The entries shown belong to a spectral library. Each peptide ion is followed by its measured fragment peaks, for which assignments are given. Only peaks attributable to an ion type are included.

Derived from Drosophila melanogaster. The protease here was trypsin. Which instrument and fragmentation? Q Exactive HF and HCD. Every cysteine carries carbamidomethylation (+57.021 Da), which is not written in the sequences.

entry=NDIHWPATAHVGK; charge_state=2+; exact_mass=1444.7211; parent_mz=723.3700
idx	mass/charge	intensity	Ion
1	110.0717	10000	H immonium
2	129.1024	1429	y1-H2O
3	130.0860	386	y1-NH3
4	147.1128	1002	y1
5	159.0918	205	W immonium
6	186.1232	242	y2-H2O
7	187.1064	556	y2-NH3
8	202.0815	262	a2
9	204.1345	1603	y2
10	230.0776	2563	b2
11	237.1340	780	int(HV)
12	251.1499	1561	int(IH)
13	296.1504	1235	int(HW-CO)
14	303.2030	1483	y3
15	324.1451	1699	int(HW)
16	333.1913	306	y7-H2O 2+
17	343.1605	945	b3
18	437.2295	828	int(IHW)
19	440.2608	1074	y4
20	452.2224	1293	a4
21	463.1944	800	b4-NH3
22	478.2391	1315	int(PATAH)
23	480.2204	5503	b4
24	511.2975	703	y5
25	552.2875	1260	y10 2+
26	572.2727	1545	b10 2+
27	577.3091	2457	int(PATAHV)
28	608.8299	195	y11 2+
29	612.3451	343	y6
30	638.3077	1854	a5
31	649.2747	320	b5-NH3
32	650.3049	321	b12 2+
33	666.3001	2959	b5
34	683.3788	351	y7
35	762.4244	640	y8-H2O
36	780.4379	9258	y8
37	948.4982	692	y9-H2O
38	966.5174	3699	y9
39	988.4626	925	b9-H2O
40	1006.4709	1340	b9
41	1103.5789	1511	y10
42	1143.5381	263	b10
END
Estimated confidence: near certain

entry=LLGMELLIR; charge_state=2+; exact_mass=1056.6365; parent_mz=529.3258
idx	mass/charge	intensity	Ion
1	84.0453	247	E-H2O immonium
2	86.0970	10000	L/I immonium
3	175.1189	854	y1
4	199.1808	5190	a2
5	227.1745	1561	b2
6	284.1969	290	b3
7	384.2599	201	y3-NH3
8	514.3738	1219	y4
9	643.4152	951	y5
10	774.4599	267	y6
11	831.4758	6187	y7
12	944.5499	528	y8
END
Estimated confidence: near certain

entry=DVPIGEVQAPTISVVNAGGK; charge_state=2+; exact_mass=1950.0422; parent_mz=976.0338
idx	mass/charge	intensity	Ion
1	147.1128	344	y1
2	173.1289	217	int(IS-CO)
3	183.1491	3530	int(PI-CO)
4	187.0710	184	int(GE)
5	187.1073	840	a2
6	201.1233	271	int(IS)
7	204.1321	228	y2
8	211.1446	2007	int(PI)
9	215.1028	562	b2
10	228.1341	393	int(VQ)
11	261.1551	1034	y3
12	268.1642	1273	int(PIG)
13	286.1385	627	int(GEV)
14	294.1815	209	int(PTI-H2O)
15	299.1738	259	int(VQA)
16	312.1551	1492	b3
17	312.1900	227	int(PTI)
18	332.1915	1002	y4
19	397.2079	4529	int(PIGE)
20	414.1955	169	int(GEVQ)
21	429.2128	181	y5-NH3
22	446.2353	2324	y5
23	482.2614	308	b5
24	496.2781	2203	int(PIGEV)
25	545.3049	1976	y6
26	611.3055	1412	b6
27	624.3386	1772	int(PIGEVQ)
28	644.3684	677	y7
29	710.3708	325	b7
30	731.4083	2411	y8
31	868.9766	1511	y18 2+
32	909.4603	793	b9
33	945.5395	315	y10
34	1024.5693	219	y11-H2O
35	1025.5679	327	y11-NH3
36	1042.5901	10000	y11
37	1113.6239	4944	y12
38	1223.6752	350	y13-H2O
39	1224.6621	2036	y13-NH3
40	1241.6838	2632	y13
41	1340.7621	2101	y14
42	1509.7937	271	y16-NH3
43	1526.8052	1885	y16
END
Estimated confidence: near certain

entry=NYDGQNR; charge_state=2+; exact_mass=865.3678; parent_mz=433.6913
idx	mass/charge	intensity	Ion
1	84.0451	304	Q-NH3 immonium
2	87.0560	2103	a1
3	88.0401	7329	D immonium
4	101.0713	208	Q immonium
5	112.0875	247	R-NH3 immonium
6	136.0760	8013	Y immonium
7	175.1192	2205	y1
8	250.1189	10000	a2
9	261.0874	1068	b2-NH3
10	272.1361	927	y2-NH3
11	278.1140	422	b2
12	289.1624	1133	y2
13	400.1964	202	y3-NH3
14	417.2216	685	y3
15	457.2151	379	y4-NH3
16	474.2420	9243	y4
17	571.2568	317	y5-H2O
18	572.2488	455	y5-NH3
19	589.2701	6382	y5
END
Estimated confidence: near certain

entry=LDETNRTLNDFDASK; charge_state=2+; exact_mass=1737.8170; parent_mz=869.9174
idx	mass/charge	intensity	Ion
1	120.0814	1321	F immonium
2	129.1028	5624	y1-H2O
3	130.0869	3219	y1-NH3
4	147.1131	6094	y1
5	159.0770	1092	int(AS)
6	216.1343	2616	y2-H2O
7	229.1178	1123	b2
8	234.1453	8371	y2
9	263.1010	724	int(DF)
10	305.1804	10000	y3
11	420.2082	2699	y4
12	567.2776	5723	y5
13	729.3506	905	b6
14	747.3484	971	y13-NH3 2+
15	755.8600	4451	y13 2+
16	860.9116	2756	parent-H2O 2+
17	943.4817	1374	b8
18	1057.5323	1035	b9
19	1172.5547	8732	b10
20	1319.6208	1120	b11
21	1417.6272	941	b12-NH3
22	1434.6481	9380	b12
23	1505.6785	3018	b13
END
Estimated confidence: near certain